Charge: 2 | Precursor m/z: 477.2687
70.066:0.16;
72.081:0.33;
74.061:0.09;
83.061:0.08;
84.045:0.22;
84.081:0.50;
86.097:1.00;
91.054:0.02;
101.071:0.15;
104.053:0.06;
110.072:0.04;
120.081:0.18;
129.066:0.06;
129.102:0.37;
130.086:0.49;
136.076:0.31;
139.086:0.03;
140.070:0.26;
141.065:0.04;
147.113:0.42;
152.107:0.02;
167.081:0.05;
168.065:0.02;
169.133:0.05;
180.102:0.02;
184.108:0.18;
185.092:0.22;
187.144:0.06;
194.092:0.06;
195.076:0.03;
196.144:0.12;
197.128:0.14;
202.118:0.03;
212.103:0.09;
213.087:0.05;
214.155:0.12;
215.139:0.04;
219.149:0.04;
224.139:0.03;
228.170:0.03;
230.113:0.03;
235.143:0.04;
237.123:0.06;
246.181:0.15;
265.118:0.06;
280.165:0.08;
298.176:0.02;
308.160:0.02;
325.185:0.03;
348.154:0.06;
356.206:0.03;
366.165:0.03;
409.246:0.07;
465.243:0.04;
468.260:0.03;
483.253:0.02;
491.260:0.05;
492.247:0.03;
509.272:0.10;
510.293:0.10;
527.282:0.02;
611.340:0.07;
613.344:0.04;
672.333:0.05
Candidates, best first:
  QTLTTYVK	99%
Chemical formula: C43H72N10O14
Monoisotopic mass: 952.5229 Da
Explained intensity: 68%
Protein match: Uncharacterized protein (BG04_2613, A0A0B6AD06)
Organism: Priestia megaterium
Residues whose order the peaks leave open: Q1-T2
Fragment matches:
ion	m/z
V immonium	72.081
T immonium	74.061
Q-NH3 immonium	84.045
K-NH3 immonium	84.081
L/I immonium	86.097
a1	101.071
y1-H2O	129.102
y1-NH3	130.086
Y immonium	136.076
y1	147.113
internal TL-CO	187.144
internal TL-H2O	197.128
a2	202.118
b2-H2O	212.103
b2-NH3	213.087
internal TL	215.139
y2-H2O	228.170
b2	230.113
internal TY-CO	237.123
y2	246.181
internal TY	265.118
b3-H2O	325.185
internal TTY-H2O	348.154
internal TTY	366.165
y3	409.246
p-H2O^2	468.260
y4	510.293
b5-H2O	527.282
y5	611.340

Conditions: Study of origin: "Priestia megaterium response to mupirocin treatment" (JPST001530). Species sampled: Priestia megaterium NBRC 15308 = ATCC 14581. Sample conditions: strain: NBRC 15308 (ATCC 14581). Cleavage enzyme: trypsin. MS/MS acquired on Q Exactive.